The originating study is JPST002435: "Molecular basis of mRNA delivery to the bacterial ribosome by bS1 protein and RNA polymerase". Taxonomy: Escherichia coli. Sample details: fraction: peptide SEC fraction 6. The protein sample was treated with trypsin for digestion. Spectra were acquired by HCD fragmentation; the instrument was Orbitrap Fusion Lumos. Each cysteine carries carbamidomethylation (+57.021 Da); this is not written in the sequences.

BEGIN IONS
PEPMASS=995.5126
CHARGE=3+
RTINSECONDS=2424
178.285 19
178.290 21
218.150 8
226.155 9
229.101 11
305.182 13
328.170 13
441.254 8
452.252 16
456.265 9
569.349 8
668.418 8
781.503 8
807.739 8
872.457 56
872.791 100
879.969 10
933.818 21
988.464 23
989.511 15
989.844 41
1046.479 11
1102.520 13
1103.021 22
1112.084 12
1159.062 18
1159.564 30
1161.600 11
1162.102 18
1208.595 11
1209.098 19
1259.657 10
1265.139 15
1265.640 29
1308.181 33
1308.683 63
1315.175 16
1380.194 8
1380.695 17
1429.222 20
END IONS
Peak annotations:
y2: 218.150
b2: 226.155
y3: 305.182
internal-PMV: 328.170
internal-PMVL: 441.254
y4: 452.252
b4: 456.265
b5: 569.349
b6: 668.418
b7: 781.503
y17^2: 988.464
parent-18^3: 989.511
parent-17^3: 989.844
y19^2: 1102.520
y19^2 iso1: 1103.021
y20^2: 1159.062
y20^2 iso1: 1159.564
y21^2: 1208.595
y21^2 iso1: 1209.098
y22^2: 1265.139
y22^2 iso1: 1265.640
y24^2: 1380.194
y24^2 iso1: 1380.695
Call: KPMVLVILDGYGYREEQQDNAIFSAK
Estimated probability: 90%
Alternative assignments: none close
Calculated mass: 2983.5113 Da
Precursor error: +1.5 ppm
Intensity explained: 45%
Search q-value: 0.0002
Organism: Escherichia coli
Order taken from the database: K1-P2, M3-V4, L8-D9, G10-I22, A25-K26